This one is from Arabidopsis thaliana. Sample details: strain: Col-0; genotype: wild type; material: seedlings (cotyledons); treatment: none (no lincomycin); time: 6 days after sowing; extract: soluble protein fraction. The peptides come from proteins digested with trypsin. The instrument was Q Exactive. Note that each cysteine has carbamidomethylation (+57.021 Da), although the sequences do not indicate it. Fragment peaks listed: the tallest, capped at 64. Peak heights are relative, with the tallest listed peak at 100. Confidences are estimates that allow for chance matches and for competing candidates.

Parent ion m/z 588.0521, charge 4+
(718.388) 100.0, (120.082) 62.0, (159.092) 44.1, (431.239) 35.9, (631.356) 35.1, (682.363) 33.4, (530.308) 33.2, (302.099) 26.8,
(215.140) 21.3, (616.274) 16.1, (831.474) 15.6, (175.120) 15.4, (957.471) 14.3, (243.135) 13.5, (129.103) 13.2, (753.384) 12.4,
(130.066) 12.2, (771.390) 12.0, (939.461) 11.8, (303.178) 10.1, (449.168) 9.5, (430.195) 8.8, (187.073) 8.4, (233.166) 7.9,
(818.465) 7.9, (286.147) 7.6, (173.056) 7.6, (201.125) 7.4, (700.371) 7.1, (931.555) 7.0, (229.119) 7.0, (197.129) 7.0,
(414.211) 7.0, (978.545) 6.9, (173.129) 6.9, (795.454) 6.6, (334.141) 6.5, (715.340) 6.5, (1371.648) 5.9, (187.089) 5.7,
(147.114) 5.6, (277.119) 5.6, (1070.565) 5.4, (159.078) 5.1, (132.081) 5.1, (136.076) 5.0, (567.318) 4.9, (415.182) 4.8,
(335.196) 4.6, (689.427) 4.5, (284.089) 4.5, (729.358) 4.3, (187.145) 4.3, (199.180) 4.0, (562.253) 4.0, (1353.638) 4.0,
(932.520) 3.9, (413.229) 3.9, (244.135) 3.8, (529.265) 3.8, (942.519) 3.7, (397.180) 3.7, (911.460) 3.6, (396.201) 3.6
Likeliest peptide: ELVKDDAWLDGEFISTVQQR (prob. 0.99)
Molecular formula: C104H161N27O35 | Precursor mass error: +6.1 ppm | Backbone bonds with an ion: 12 of 19 | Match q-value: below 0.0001 | Precursor neutral mass: 2348.179 Da | Residues the ladder does not order: E1-L2, V3-A7, D10-E12
Peak assignments: 175.12 = y1, 303.18 = y2, 431.24 = y3, 530.31 = y4, 631.36 = y5, 718.39 = y6, 831.47 = y7, 978.55 = y8, 243.14 = b2, 771.39 = b7, 957.47 = b8, 1070.57 = b9, 1371.65 = b12, 413.23 = y3-H2O, 414.21 = y3-NH3, 700.37 = y6-H2O, 567.32 = b5-H2O, 753.38 = b7-H2O, 939.46 = b8-H2O, 1353.64 = b12-H2O, 215.14 = a2, 159.08 = internal DA-CO, 173.06 = internal DG, 173.13 = internal IS-CO, 187.07 = internal DA, 201.13 = internal IS, 229.12 = internal LD, 277.12 = internal EF, 302.10 = internal DDA, 334.14 = internal GEF, 415.18 = internal LDGE, 430.20 = internal KDDA, 449.17 = internal DGEF, 120.08 = Imm-F, 159.09 = Imm-W